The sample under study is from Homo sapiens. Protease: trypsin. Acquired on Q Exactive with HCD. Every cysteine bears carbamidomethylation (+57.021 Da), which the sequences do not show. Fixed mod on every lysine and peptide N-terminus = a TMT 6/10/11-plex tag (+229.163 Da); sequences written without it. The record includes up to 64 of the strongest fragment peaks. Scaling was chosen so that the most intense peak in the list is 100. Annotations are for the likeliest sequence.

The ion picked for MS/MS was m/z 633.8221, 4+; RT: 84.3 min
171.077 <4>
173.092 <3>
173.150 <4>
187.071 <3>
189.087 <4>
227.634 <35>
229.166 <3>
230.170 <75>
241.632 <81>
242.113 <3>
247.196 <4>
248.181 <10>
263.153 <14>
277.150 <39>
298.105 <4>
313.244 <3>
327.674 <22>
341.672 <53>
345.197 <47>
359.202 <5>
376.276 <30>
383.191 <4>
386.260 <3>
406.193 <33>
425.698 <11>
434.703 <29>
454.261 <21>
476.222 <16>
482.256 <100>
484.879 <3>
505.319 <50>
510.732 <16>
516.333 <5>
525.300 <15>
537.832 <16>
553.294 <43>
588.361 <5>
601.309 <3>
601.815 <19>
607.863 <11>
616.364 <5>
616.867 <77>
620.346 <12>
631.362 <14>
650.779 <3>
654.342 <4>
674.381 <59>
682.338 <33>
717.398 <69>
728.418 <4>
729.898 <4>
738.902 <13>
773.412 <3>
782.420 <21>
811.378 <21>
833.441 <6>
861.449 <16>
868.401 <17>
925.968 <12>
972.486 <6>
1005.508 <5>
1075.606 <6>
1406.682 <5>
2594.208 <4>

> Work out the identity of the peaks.
m/z 376.276: y1 +K
m/z 505.319: y2 +E
m/z 620.346: y3 +D
m/z 717.398: y4 +P
m/z 359.202: y4²⁺
m/z 537.832: y5²⁺ +K
m/z 588.361: y6²⁺ +T
m/z 616.867: y7²⁺ +G
m/z 674.381: y8²⁺ +D
m/z 738.902: y9²⁺ +E
m/z 782.420: y10²⁺ +S
m/z 861.449: y12²⁺ +GT
m/z 925.968: y13²⁺ +E
m/z 345.197: b1 +D
m/z 482.256: b2 +H
m/z 241.632: b2²⁺
m/z 553.294: b3 +A
m/z 277.150: b3²⁺
m/z 682.338: b4 +E
m/z 341.672: b4²⁺
m/z 811.378: b5 +E
m/z 406.193: b5²⁺
m/z 868.401: b6 +G
m/z 434.703: b6²⁺
m/z 650.779: b10²⁺
m/z 607.863: y7-H2O²⁺
m/z 729.898: y9-H2O²⁺
m/z 773.412: y10-H2O²⁺
m/z 425.698: b6-H2O²⁺
m/z 476.222: b7-H2O²⁺
m/z 454.261: a2
m/z 525.300: a3
m/z 654.342: a4
m/z 171.077: internal TS-H2O
m/z 187.071: internal EG
m/z 189.087: internal TS
m/z 516.333: internal GTK
m/z 631.362: internal DGTK
m/z 230.170: whole tag

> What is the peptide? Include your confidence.
DHAEEGTSEDGTKPDEK
Reliability: 0.99

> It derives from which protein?
G patch domain-containing protein 8 (GPATCH8, Q9UKJ3), residues 321 to 337.